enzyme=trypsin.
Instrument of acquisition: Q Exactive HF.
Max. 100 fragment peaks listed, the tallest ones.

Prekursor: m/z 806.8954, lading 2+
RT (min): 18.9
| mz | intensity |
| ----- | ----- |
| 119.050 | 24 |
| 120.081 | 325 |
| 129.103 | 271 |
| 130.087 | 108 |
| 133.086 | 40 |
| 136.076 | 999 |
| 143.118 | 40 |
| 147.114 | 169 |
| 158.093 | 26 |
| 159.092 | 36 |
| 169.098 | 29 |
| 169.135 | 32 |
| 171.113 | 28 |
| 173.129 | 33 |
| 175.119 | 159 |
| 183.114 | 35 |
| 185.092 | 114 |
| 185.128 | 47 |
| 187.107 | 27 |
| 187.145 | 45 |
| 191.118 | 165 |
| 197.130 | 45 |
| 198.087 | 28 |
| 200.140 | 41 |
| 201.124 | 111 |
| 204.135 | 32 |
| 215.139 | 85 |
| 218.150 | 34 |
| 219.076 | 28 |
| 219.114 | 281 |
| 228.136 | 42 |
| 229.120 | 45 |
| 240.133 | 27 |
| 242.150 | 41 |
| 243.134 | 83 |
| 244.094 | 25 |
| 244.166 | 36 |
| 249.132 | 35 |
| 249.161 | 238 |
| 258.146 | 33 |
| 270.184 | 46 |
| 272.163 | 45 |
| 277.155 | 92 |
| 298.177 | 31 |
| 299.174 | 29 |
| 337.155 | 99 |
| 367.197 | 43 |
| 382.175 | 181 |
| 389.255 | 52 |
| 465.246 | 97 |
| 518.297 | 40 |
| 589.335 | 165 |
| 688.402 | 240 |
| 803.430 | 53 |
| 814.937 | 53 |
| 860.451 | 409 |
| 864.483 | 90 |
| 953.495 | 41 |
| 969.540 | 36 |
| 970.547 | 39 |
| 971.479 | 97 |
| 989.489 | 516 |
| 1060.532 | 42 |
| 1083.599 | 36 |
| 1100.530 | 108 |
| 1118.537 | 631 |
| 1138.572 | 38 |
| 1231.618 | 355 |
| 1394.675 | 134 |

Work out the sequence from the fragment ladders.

A neutral mass of 1611.776 Da follows from the precursor at m/z 806.8954 with charge 2+.

y series, read from the C-terminus, starting from water plus a proton (19.018):
y1 175.119: +156.101 = R
y3 389.255: +214.136 = a gap that may be L/I + T (this step gives no order)
y4 518.297: +129.042 = E
y5 589.335: +71.038 = A
y6 688.402: +99.067 = V
y7 803.430: +115.028 = D
y8 860.451: +57.021 = G
y9 989.489: +129.038 = E
y10 1118.537: +129.048 = E
y11 1231.618: +113.081 = L/I
y12 1394.675: +163.057 = Y
Last y -> MH+ (whole peptide): 218.11 = a gap that may be A + F (this step gives no order)

b ions read from the N-terminal end; the starting point is a proton (1.007):
b2 219.114: +218.107 = a gap that may be A + F (this step gives no order)
b3 382.175: +163.061 = Y

From these steps alone: [gap 218.107]YLEEGDVAE[gap 214.136]R. Any L could be I.

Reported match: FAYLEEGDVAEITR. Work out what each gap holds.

- FA: calculated 218.106, observed 218.107
- IT: calculated 214.132, observed 214.136
Whole peptide: calculated 1611.778 Da, measured 1611.776.

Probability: 99%
Marked peaks:
120.081,Imm-F
136.076,Imm-Y
143.118,internal VA-CO
158.093,y1-NH3
171.113,internal VA
175.119,y1
187.145,internal IT-CO
191.118,a2
197.130,internal IT-H2O
215.139,internal IT
219.114,b2
243.134,internal LE
249.161,internal YL-CO
277.155,internal YL
382.175,b3
389.255,y3
518.297,y4
589.335,y5
688.402,y6
803.430,y7
860.451,y8
971.479,y9-H2O
989.489,y9
1100.530,y10-H2O
1118.537,y10
1231.618,y11
1394.675,y12